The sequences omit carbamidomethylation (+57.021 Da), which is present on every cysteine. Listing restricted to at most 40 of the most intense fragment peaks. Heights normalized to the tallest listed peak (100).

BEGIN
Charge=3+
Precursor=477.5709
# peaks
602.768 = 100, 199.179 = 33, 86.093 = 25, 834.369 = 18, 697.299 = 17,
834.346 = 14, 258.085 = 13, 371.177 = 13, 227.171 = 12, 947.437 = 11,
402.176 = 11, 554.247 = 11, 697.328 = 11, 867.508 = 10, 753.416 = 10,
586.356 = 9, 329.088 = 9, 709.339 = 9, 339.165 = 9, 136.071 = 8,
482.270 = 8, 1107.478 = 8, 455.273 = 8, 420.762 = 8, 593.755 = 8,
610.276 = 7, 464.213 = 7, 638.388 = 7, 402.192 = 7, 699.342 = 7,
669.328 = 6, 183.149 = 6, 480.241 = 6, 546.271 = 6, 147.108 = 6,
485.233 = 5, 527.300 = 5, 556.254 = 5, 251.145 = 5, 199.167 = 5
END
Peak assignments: y4 610.28; y5 697.30; y6 834.37; y7 947.44; y8 1107.48; y8²⁺ 554.25; y9²⁺ 602.77; b2 227.17; y9-H2O²⁺ 593.76; a2 199.18
Best hit: LLPCLHSFCQR, 0.99
PTMs: only the fixed ones
Theoretical neutral mass: 1429.6959 Da
Cleavages seen: 6 of 10
Protein's organism: Homo sapiens
Precursor neutral mass: 1429.691 Da

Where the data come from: The material is from Homo sapiens. Deep one-shot shotgun proteome profiling of a human induced pluripotent stem cell line using a two-meter monolithic silica C18 capillary column without prefractionation. Measurements were done in triplicate to build a customized protein database; there are no experimental groups. The digest was prepared with trypsin. The spectra were recorded on TripleTOF 5600.